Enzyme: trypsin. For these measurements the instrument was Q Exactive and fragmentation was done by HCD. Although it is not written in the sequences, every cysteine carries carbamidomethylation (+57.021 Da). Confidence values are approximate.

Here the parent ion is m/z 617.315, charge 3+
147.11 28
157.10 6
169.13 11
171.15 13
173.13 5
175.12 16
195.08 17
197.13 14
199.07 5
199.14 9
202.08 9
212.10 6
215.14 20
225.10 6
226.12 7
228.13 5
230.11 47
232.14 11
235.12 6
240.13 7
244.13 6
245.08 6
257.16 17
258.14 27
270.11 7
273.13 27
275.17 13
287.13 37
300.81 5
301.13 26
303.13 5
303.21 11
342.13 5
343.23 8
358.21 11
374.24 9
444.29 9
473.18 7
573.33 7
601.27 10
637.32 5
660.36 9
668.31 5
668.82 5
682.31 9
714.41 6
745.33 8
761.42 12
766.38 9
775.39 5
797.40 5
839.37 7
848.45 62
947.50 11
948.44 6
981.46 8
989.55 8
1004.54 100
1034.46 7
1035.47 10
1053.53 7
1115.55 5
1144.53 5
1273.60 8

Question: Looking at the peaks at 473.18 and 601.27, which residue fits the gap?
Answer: With a residue mass of 128.09, lysine (K) matches the gap of 128.09.

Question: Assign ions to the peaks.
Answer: 147.11 y1, 257.16 y2-18, 258.14 y2-17, 273.13 a2, 275.17 y2, 301.13 b2, 374.24 y3, 473.18 b4, 601.27 b5, 682.31 b13^2+, 797.40 b7, 989.55 y10-64, 1053.53 y10

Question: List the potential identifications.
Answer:
#1 HYGDKPVGM[Oxidation]GGTFLVQK, probability 99%

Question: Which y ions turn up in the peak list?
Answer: y1, y2, y3 and y10.

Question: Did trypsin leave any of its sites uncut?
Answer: None were missed.

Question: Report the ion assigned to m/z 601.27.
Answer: The m/z 601.27 peak is b5, meaning the first 5 residues (HYGDK), charge 1+.

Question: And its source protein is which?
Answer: Ester hydrolase C11orf54 homolog (Q5U2Q3), residues 195 to 211 (not unique: other genes encoding it, 1).